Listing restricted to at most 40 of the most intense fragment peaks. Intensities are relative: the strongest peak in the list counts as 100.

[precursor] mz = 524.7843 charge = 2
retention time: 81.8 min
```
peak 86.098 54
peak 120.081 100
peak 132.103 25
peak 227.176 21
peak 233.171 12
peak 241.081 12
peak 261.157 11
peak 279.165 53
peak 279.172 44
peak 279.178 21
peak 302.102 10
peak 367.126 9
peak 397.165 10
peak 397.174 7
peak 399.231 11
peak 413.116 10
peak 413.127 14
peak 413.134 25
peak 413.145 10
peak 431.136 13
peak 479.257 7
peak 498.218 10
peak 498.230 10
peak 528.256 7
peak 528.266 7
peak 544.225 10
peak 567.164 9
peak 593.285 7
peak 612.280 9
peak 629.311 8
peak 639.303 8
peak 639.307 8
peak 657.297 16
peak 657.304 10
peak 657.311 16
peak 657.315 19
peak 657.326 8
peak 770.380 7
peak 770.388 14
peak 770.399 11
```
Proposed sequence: EEGDLLLFL (firm)
Mods: none
Elemental formula: C49H77N9O16
Precursor error: +5.0 ppm
Backbone bonds with an ion: 5 of 8
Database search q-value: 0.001
Protein: ATP-dependent RNA helicase DHX15 (DHX15, O43143)
Fragment assignments: 132.103 y1 +L, 279.172 y2 +F, 431.136 b4, 544.225 b5 +L, 657.311 b6 +L, 770.388 b7 +L, 261.157 y2-H2O, 241.081 b2-H2O, 413.127 b4-H2O, 639.303 b6-H2O, 629.311 a6, 227.176 internal-LL, 302.102 internal-EGD, 399.231 internal-GDLL, 86.098 imm L/I, 120.081 imm F

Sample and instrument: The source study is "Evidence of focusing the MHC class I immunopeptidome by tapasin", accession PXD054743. Species sampled: Homo sapiens. The sample: strain: LCL 721.220; material: B-lymphoblast cell line; genotype: HLA-B*44:05 W147A mutant with tapasin; extract: MHC class I immunoaffinity purified peptides, acid eluted; fraction: 4. Keep in mind that nobody digested this sample with a protease before measuring it. Measurements were performed with TripleTOF 5600 as the instrument.